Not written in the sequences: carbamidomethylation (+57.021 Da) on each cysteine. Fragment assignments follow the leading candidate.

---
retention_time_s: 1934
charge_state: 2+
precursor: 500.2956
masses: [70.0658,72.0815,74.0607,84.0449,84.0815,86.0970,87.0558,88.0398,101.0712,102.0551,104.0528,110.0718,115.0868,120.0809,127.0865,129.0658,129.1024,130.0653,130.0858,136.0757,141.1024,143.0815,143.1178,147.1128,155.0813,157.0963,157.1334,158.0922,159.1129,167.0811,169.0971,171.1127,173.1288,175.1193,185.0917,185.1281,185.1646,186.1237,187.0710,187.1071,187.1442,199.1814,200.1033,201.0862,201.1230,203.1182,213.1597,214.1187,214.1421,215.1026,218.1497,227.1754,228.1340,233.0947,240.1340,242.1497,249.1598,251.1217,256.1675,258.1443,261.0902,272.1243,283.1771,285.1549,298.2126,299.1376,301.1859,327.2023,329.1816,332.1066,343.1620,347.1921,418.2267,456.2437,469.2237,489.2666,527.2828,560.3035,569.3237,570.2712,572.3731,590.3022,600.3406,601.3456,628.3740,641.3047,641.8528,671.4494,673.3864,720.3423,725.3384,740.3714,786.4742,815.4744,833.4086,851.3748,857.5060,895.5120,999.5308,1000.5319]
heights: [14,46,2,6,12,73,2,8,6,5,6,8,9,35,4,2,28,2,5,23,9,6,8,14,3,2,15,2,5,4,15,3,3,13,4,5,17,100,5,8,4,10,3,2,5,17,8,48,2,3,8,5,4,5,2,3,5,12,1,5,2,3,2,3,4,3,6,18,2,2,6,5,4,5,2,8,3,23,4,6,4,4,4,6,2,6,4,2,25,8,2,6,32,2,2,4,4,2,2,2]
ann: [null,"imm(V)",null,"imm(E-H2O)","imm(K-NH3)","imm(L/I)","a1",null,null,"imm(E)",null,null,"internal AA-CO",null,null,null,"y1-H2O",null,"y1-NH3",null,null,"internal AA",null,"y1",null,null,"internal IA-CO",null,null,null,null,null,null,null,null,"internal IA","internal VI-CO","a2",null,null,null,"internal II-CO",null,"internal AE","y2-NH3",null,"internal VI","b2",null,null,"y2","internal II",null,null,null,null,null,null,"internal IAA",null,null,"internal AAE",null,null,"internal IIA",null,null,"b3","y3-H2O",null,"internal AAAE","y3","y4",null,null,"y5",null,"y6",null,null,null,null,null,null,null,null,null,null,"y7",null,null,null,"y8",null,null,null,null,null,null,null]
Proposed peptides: {"NVIIAAAEAK": "99%"}
Modifications: none
Formula: C44H78N12O14
Mass error: +0.6 ppm
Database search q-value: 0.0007
Measured neutral mass: 998.577 Da
Residues whose order the peaks leave open: N1-V2

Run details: Enzymatic digestion was performed using trypsin. The mass spectrometer used for acquisition was Q Exactive HF.